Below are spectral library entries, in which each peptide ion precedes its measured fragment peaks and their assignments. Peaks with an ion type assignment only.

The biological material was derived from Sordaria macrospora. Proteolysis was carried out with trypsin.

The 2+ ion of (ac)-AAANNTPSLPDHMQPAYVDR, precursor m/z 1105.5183
185.09 20 b2
216.10 5 int. NT
228.13 3 a3
229.09 4 int. NN
256.13 23 b3
257.13 4 int. AAN
290.15 5 y2
330.14 6 int. NNT
370.17 8 b4
371.17 3 int. AANN
389.21 5 y3
401.18 2 int. ANNT
467.19 3 b5-NH3
484.22 12 b5
552.28 3 y4
567.25 7 b6-H2O
568.24 15 b6-NH3
585.26 44 b6
623.32 2 y5
720.37 59 y6
752.33 2 b8-NH3
813.39 4 y14++
831.40 3 y7-NH3
848.43 19 y7
864.41 3 b9-H2O
979.48 16 b10
1116.53 39 y9
1231.54 4 y10
1232.55 5 y10 isotope
1311.57 6 y11-NH3
1328.60 100 y11
1362.60 5 b13
1441.67 5 y12
1473.64 2 b14-NH3
1490.65 7 b14
1528.70 2 y13
1608.73 6 y14-NH3
1625.77 56 y14
1626.77 66 y14 isotope
1822.84 3 y16-H2O
Conf.: 99%

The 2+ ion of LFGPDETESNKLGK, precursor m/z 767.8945
120.08 39 immonium F
127.09 9 int. GP-CO
129.10 19 y1-H2O
130.09 5 y1-NH3
147.11 13 y1
155.08 7 int. GP
185.09 3 int. PD-CO
186.12 8 y2-H2O
204.13 44 y2
213.09 9 int. PD
233.17 70 a2
261.16 23 b2
270.11 25 int. GPD
317.22 21 y3
318.18 10 b3
342.13 7 int. PDE
399.15 13 int. GPDE
417.18 4 int. FGPD
445.31 9 y4
503.26 4 y9++
512.25 3 b5-H2O
559.36 6 y5
600.30 8 y11-H2O++
609.30 45 y11++
628.81 17 y12-H2O++
637.81 100 y12++
646.39 30 y6
711.35 26 y13++
757.42 4 y7-H2O
775.43 33 y7
858.47 3 y8-H2O
876.48 57 y8
958.42 10 b9-H2O
987.51 6 y9-H2O
1005.52 29 y9
1102.53 4 y10-H2O
1120.55 25 y10
1217.59 23 y11
1218.55 9 b11
1256.61 11 y12-H2O
1274.62 91 y12
1313.64 3 b12-H2O
1331.66 5 b12
Conf.: 99%

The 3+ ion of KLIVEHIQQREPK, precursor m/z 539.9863
129.10 100 y1-H2O
130.09 2 y1-NH3
147.11 5 y1
199.18 9 int. LI-CO
224.18 6 b2-H2O
226.15 7 y2-H2O
227.18 12 int. LI
242.18 6 b2
244.17 37 y2
251.15 2 int. HI
267.11 6 int. EH
337.26 2 b3-H2O
355.20 3 y3-H2O
355.27 3 b3
366.18 4 int. VEH
479.26 9 int. IVEH
518.29 6 y8++
529.31 4 y4
566.36 2 b5-NH3
574.30 2 y9-NH3++
582.81 4 y9++
657.36 13 y5
688.89 19 y11++
720.44 11 b6
736.92 5 y12-NH3++
745.43 14 y12++
767.41 5 y6-H2O
768.41 11 y6-NH3
785.43 34 y6
898.51 29 y7
1035.57 15 y8
1164.60 6 y9
1263.67 26 y10
1359.74 5 y11-NH3
Conf.: 99%

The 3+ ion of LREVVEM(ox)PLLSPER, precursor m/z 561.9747
175.12 13 y1
183.15 20 int. PL-CO
201.12 1 int. LS
211.14 7 int. PL
227.10 1 int. PE
229.12 2 int. EV
245.10 2 int. M(ox)P
259.07 4 int. EM(ox)-H2O
270.19 1 b2
277.08 13 int. EM(ox)
358.14 1 int. VEM(ox)-H2O
376.15 2 int. VEM(ox)
384.19 10 y3-NH3
399.23 2 b3
401.21 10 y3
437.23 7 b7++
470.31 4 a4
471.22 2 y4-NH3
488.25 45 y4
498.30 18 b4
540.64 4 precursor-CH4SO+++
569.38 9 a5
583.32 2 y5-H2O
597.37 34 b5
601.33 100 y5
698.42 5 a6
714.41 12 y6
726.41 65 b6
793.46 2 y7-H2O
809.45 14 b7-CH4SO
811.47 81 y7
855.43 3 b7-H2O
873.45 70 b7
Conf.: 99%